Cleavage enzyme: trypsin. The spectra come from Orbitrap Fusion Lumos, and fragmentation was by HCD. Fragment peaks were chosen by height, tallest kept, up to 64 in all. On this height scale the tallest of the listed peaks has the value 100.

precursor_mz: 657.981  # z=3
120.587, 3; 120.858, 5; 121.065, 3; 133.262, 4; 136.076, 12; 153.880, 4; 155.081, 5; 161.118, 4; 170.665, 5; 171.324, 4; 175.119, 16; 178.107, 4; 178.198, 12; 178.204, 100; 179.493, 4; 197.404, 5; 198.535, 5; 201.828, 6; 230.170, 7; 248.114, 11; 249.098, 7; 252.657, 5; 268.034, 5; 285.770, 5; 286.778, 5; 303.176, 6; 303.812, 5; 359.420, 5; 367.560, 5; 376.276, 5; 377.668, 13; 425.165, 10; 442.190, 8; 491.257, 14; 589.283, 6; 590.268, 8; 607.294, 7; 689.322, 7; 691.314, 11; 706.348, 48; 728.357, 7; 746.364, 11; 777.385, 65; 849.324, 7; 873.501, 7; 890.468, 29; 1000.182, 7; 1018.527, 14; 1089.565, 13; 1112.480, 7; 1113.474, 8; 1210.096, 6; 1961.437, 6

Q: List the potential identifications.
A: QHLNNM[Oxidation]EAQLASQSTQR
Match confidence: very high
Alternatives: none found

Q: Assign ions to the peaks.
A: {"175.119": "y1", "248.114": "b2-H2O", "249.098": "b2-NH3", "303.176": "y2", "377.668": "b6++", "442.190": "b7++", "491.257": "y4", "589.283": "b5-H2O", "590.268": "b5-NH3", "607.294": "b5", "689.322": "y6-NH3", "706.348": "y6", "777.385": "y7", "890.468": "y8", "1018.527": "y9", "1089.565": "y10"}

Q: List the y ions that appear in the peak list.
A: y1, y2, y4, y6, y7, y8, y9 and y10.

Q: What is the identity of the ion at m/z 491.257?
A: m/z 491.257 corresponds to y4, i.e. the last 4 residues (STQR), charge 1+.

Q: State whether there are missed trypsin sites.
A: No site was missed.